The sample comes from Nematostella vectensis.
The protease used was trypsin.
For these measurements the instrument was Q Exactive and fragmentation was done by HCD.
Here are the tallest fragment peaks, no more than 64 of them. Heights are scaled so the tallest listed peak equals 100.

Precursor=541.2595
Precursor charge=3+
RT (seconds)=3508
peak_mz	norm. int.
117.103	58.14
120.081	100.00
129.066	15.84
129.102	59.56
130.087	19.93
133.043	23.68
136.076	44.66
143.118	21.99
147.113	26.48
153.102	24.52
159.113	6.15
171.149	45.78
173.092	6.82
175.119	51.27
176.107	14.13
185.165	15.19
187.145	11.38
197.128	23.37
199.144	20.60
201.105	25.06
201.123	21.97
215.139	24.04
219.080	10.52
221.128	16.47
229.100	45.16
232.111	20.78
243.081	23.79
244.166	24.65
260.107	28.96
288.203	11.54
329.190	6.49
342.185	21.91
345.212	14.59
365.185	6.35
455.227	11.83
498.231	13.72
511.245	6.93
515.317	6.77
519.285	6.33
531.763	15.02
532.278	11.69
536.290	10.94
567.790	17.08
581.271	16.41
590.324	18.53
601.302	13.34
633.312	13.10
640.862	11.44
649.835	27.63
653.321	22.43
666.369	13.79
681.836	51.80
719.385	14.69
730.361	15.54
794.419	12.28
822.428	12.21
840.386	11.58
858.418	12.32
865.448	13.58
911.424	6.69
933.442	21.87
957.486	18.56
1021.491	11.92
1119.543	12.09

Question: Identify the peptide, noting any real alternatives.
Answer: VC[+57.0215]PMLYQSHIAM[+15.9949]R
Confidence in the match: secure
Not ruled out: none

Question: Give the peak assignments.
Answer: 133.043 [immonium C(cam)]; 136.076 [immonium Y]; 175.119 [y1]; 232.111 [a2]; 260.107 [b2]; 342.185 [int(PML)]; 511.245 [y8 2+]; 567.790 [y9 2+]; 633.312 [y10 2+]; 649.835 [y11-CH4SO 2+]; 666.369 [y6-CH4SO]; 681.836 [y11 2+]; 730.361 [y6]; 858.418 [y7]; 957.486 [y8-CH4SO]; 1021.491 [y8]